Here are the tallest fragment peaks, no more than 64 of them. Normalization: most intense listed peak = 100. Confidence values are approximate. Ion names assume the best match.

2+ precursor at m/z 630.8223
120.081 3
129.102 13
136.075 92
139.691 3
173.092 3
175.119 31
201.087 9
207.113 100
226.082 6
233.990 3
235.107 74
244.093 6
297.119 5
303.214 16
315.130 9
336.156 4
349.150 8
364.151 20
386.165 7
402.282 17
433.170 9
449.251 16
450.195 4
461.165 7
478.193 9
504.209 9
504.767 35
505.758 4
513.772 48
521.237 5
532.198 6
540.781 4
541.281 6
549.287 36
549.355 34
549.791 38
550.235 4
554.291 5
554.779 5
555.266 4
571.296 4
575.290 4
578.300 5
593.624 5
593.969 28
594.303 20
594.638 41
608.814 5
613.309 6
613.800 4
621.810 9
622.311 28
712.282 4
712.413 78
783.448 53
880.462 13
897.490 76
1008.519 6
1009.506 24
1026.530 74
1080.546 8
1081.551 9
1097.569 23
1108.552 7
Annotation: 207.113 is a2, 136.075 is immonium Y, 712.413 is y5, 897.490 is y7, 1026.530 is y8, 235.107 is b2, 783.448 is y6, 513.772 is y8^2, 549.791 is y9^2 isotope, 549.287 is y9^2, 504.767 is y8-H2O^2, 549.355 is y4, 175.119 is y1, 622.311 is prec-NH3^2, 1009.506 is y8-NH3, 1097.569 is y9, 364.151 is b3, 402.282 is y3, 303.214 is y2, 449.251 is y7^2, 880.462 is y7-NH3, 201.087 is internal AE, 1081.551 is y9-NH3 isotope, 315.130 is internal AEN, 478.193 is b4, 621.810 is prec-H2O^2, 1080.546 is y9-NH3, 349.150 is internal NAY, 386.165 is internal AENA, 461.165 is b4-NH3, 532.198 is b5-NH3, 244.093 is internal EN, 226.082 is internal EN-H2O, 1008.519 is y8-H2O, 297.119 is internal AEN-H2O, 712.282 is b6, 540.781 is y9-NH3^2, 336.156 is a3, 450.195 is a4, 173.092 is internal AE-CO, 120.081 is immonium F
Likeliest peptide: YAENAYFVKR 99%
Formula: C59H85N15O16 | Monoisotopic mass: 1259.6299 Da | Precursor mass error: +0.1 ppm | Bonds covered: 9 of 9 | Taxon: Enterocloster citroniae | Measured neutral mass: 1259.630 Da | Residues the ladder does not order: none

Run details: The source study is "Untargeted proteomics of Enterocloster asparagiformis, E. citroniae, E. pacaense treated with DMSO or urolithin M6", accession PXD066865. Study of urolithin metabolism by gut Enterocloster species. Cultures of E. asparagiformis, E. citroniae and E. pacaense were treated with urolithin M6 or DMSO vehicle, and untargeted proteomics was used to find proteins induced by the urolithin, leading to a 10-hydroxy urolithin dehydroxylase operon (uxd). Experimental condition: material: cell lysate; treatment: vehicle (DMSO); time: 4 h. Peptides were produced with trypsin as the protease. Instrument for these spectra: Orbitrap Fusion.